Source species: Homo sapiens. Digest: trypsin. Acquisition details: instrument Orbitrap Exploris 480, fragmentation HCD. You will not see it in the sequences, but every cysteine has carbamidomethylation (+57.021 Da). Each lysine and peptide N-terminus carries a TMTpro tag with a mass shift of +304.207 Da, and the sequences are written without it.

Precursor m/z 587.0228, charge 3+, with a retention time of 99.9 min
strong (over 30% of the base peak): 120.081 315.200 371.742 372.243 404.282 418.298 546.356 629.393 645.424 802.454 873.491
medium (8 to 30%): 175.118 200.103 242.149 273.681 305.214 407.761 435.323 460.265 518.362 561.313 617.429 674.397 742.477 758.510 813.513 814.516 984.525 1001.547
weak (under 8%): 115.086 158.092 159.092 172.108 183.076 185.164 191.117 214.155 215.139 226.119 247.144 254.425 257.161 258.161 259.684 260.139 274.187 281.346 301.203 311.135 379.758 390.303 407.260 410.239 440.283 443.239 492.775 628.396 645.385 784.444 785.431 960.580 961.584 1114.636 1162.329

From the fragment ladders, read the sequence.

Precursor record: m/z 587.0228 | charge 3+ | neutral mass 1758.047 Da.

From a start of water plus a proton (19.018), the y ions read from the C-terminal end:
y1 175.118: +156.100 = R
y2 274.187: +99.069 = V
y3 460.265: +186.078 = W
y4 561.313: +101.048 = T
y5 674.397: +113.084 = L/I
y6 802.454: +128.057 = Q
y7 873.491: +71.037 = A
y8 1001.547: +128.056 = Q
y9 1114.636: +113.089 = L/I
What remains between the final y ion and the whole peptide (MH+)? 644.42 = residues not identified by this step

Take a proton (1.007) as the start and read the b series from the N-terminus:
b1 418.298: +417.291 = L/I with the terminal +304.21
b2 546.356: +128.058 = Q
b3 645.424: +99.068 = V
b4 758.510: +113.086 = L/I

Answer: the peptide is LQVLQAQLTWVR, with calculated mass 1758.048 Da. The ladders do not distinguish L from I.

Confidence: 99%
Ion assignments: y1-NH3 at 158.092, W immonium at 159.092, internal QA-CO at 172.108, y1 at 175.118, internal QA at 200.103, internal LQ-CO at 214.155, internal LT at 215.139, internal LQ at 242.149, y2-NH3 at 257.161, y2 at 274.187, cleaved tag at 305.214, a1 at 390.303, b1 at 418.298, y3-NH3 at 443.239, y3 at 460.265, a2 at 518.362, b2 at 546.356, y4 at 561.313, a3 at 617.429, b3-NH3 at 628.396, b3 at 645.424, y5 at 674.397, b4 at 758.510, y6-H2O at 784.444, y6-NH3 at 785.431, y6 at 802.454, y7 at 873.491, y8-NH3 at 984.525, y8 at 1001.547, y9 at 1114.636